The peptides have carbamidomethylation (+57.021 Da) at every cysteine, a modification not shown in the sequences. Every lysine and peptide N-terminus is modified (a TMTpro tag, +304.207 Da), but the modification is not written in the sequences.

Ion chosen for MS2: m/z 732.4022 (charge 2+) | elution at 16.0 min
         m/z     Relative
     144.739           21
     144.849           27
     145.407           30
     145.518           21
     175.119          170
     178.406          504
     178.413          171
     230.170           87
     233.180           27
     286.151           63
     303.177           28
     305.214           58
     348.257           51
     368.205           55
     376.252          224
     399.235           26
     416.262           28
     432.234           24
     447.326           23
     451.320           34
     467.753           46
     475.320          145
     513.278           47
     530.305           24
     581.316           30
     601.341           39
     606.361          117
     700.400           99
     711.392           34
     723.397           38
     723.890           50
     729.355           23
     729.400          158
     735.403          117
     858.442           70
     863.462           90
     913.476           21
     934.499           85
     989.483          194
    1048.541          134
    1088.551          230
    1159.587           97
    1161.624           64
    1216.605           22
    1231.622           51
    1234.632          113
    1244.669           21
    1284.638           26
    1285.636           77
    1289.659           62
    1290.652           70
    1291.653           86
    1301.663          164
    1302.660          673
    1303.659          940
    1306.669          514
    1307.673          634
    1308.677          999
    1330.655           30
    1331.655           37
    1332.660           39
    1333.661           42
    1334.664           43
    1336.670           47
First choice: AVMEQANLQR
Probability correct: 99%
Modifications: only the fixed ones
Molecular formula: C55[13C]7H107N17[15N]2O19S
Calculated monoisotopic mass: 1462.7887 Da
Precursor mass error: +0.8 ppm
Bonds covered: 9 of 9
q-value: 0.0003
Protein: Heat shock 70 kDa protein 4L (HSPA4L, O95757)
Location: 323-332
Peak labels:
* 175.12 = y1+ +R
* 303.18 = y2+ +Q
* 416.26 = y3+ +L
* 530.31 = y4+ +N
* 601.34 = y5+ +A
* 729.40 = y6+ +Q
* 858.44 = y7+ +E
* 989.48 = y8+ +M
* 1088.55 = y9+ +V
* 376.25 = b1+ +A
* 475.32 = b2+ +V
* 606.36 = b3+ +M
* 735.40 = b4+ +E
* 863.46 = b5+ +Q
* 934.50 = b6+ +A
* 1048.54 = b7+ +N
* 1161.62 = b8+ +L
* 286.15 = y2-NH3+
* 399.24 = y3-NH3+
* 513.28 = y4-NH3+
* 348.26 = a1+
* 447.33 = a2+
* 723.40 = prec-H2O++
* 723.89 = prec-NH3++
* 305.21 = cleaved tag

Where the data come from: The sample originates from Homo sapiens. Conditions of this sample: strain: HCT116; material: cell lysate; extract: soluble fraction after 48-58 °C heat gradient; multiplexed treatments: water control, O-acetyl-ADP-ribose, ADP-ribose, nicotinamide, NAD, AMP (1 mM each). Digestion: trypsin. Instrument used: Orbitrap Fusion Lumos. Fragmentation used: HCD.